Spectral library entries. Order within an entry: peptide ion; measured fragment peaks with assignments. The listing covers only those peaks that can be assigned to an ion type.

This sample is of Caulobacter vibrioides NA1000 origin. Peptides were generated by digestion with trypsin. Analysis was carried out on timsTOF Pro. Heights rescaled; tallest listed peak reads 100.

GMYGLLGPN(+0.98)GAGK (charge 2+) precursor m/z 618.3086
[221.092, 4] [int. YG]
[332.191, 14] [y4]
[334.176, 9] [int. YGL]
[352.132, 2] [b3]
[381.156, 3] [a4]
[398.164, 4] [int. PN(+0.98)GAG]
[409.153, 8] [b4]
[430.191, 4] [y5-NH3]
[447.218, 18] [y5]
[494.244, 13] [a5]
[522.237, 9] [b5]
[544.273, 38] [y6]
[601.294, 100] [y7]
[607.328, 10] [a6]
[609.304, 8] [precursor-H2O++]
[635.328, 4] [b6]
[714.378, 67] [y8]
[827.461, 15] [y9]
[884.482, 29] [y10]
[1047.545, 7] [y11]
Confidence in the match: very strong